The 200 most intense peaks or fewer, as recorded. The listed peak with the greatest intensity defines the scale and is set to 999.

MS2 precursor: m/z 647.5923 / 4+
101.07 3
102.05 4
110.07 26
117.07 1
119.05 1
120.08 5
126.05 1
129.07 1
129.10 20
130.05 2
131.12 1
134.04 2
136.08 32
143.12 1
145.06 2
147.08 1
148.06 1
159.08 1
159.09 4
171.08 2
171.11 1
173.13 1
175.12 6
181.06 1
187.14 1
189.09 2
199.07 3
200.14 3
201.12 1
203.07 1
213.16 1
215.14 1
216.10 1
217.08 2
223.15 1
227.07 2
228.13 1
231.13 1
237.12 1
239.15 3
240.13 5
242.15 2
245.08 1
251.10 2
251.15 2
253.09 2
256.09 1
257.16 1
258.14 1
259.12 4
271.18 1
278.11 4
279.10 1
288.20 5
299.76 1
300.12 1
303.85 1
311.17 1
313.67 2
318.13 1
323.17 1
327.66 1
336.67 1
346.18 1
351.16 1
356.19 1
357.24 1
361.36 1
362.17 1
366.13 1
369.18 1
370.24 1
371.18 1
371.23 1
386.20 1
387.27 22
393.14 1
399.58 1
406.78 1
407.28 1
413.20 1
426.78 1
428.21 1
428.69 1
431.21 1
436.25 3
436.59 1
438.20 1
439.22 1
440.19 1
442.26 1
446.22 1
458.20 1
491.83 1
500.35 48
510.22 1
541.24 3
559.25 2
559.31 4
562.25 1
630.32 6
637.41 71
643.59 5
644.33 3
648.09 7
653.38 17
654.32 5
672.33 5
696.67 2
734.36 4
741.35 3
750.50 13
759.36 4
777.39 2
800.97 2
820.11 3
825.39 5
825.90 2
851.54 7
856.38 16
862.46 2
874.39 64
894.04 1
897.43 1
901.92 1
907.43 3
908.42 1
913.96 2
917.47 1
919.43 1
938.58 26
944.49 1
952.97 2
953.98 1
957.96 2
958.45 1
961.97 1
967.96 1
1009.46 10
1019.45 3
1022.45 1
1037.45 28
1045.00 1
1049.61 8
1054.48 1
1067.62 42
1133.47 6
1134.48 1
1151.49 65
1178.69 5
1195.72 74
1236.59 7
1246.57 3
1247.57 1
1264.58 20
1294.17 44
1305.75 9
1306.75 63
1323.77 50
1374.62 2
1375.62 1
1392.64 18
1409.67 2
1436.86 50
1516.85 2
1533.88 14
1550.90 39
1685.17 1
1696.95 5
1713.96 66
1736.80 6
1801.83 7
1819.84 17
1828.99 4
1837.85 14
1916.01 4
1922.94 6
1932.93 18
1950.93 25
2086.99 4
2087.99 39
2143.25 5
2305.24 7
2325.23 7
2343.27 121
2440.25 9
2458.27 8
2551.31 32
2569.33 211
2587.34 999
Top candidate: EDGRTLSDYNIQKESTLHLVLR [secure, 99%]
Modified residues: none
Theoretical neutral mass: 2586.3402 Da
Error: -0.0 ppm
Explained intensity: 84%
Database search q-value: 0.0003
Neutral mass: 2586.340 Da
Interpreted peaks: 175.12 [y_1+], 288.20 [y_2+], 387.27 [y_3+], 500.35 [y_4+], 637.41 [y_5+], 750.50 [y_6+], 851.54 [y_7+], 938.58 [y_8+], 1067.62 [y_9+], 1195.72 [y_10+], 1323.77 [y_11+], 1436.86 [y_12+], 1550.90 [y_13+], 1713.96 [y_14+], 1828.99 [y_15+], 1916.01 [y_16+], 2343.27 [y_20+], 820.11 [y_21+++], 245.08 [b_2+], 458.20 [b_4+], 559.25 [b_5+], 672.33 [b_6+], 336.67 [b_6++], 759.36 [b_7+], 874.39 [b_8+], 1037.45 [b_9+], 1151.49 [b_10+], 1264.58 [b_11+], 1392.64 [b_12+], 825.39 [b_14++], 1736.80 [b_15+], 1837.85 [b_16+], 919.43 [b_16++], 1950.93 [b_17+], 2087.99 [b_18+], 696.67 [b_18+++], 734.36 [b_19+++], 271.18 [y_2-NH3+], 370.24 [y_3-NH3+], 1049.61 [y_9-H2O+], 1178.69 [y_10-NH3+], 1306.75 [y_11-NH3+], 653.38 [y_11-H2O++], 1533.88 [y_13-NH3+], 1696.95 [y_14-NH3+], 227.07 [b_2-H2O+], 440.19 [b_4-H2O+], 541.24 [b_5-H2O+], 654.32 [b_6-H2O+], 327.66 [b_6-H2O++], 741.35 [b_7-H2O+], 371.18 [b_7-H2O++], 856.38 [b_8-H2O+], 428.69 [b_8-H2O++], 1019.45 [b_9-H2O+], 510.22 [b_9-H2O++], 1133.47 [b_10-H2O+], 1246.57 [b_11-H2O+], 1374.62 [b_12-H2O+], 1819.84 [b_16-H2O+], 1932.93 [b_17-H2O+], 102.05 [a_1+], 217.08 [a_2+], 644.33 [a_6+], 1009.46 [a_9+], 1236.59 [a_11+], 1922.94 [a_17+], 1294.17 [precursor++], 2587.34 [precursor+], 171.08 [ST-H2O internal], 173.13 [LS-CO internal], 187.14 [TL-CO internal], 189.09 [ST internal], 200.14 [NI-CO internal], 201.12 [LS internal], 203.07 [SD internal], 213.16 [LV internal], 215.14 [TL internal], 223.15 [LH-CO internal], 228.13 [NI internal], 240.13 [KE-H2O internal], 242.15 [IQ internal], 251.10 [DY-CO internal], 251.15 [LH internal], 257.16 [QK internal], 258.14 [KE internal], 278.11 [YN internal], 279.10 [DY internal], 300.12 [EST-H2O internal], 318.13 [EST internal], 356.19 [NIQ internal], 366.13 [SDY internal], 386.20 [QKE internal], 393.14 [DYN internal], 431.21 [ESTL internal], 446.22 [KEST internal], 101.07 [immonium Q], 110.07 [immonium H], 136.08 [immonium Y], 1134.48 [b_10-H2O+ 13C], 1247.57 [b_11-H2O+ 13C], 1375.62 [b_12-H2O+ 13C]

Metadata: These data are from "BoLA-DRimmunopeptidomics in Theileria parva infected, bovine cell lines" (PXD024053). The sample originates from Bos taurus. Digestion: none; peptides measured without protease treatment.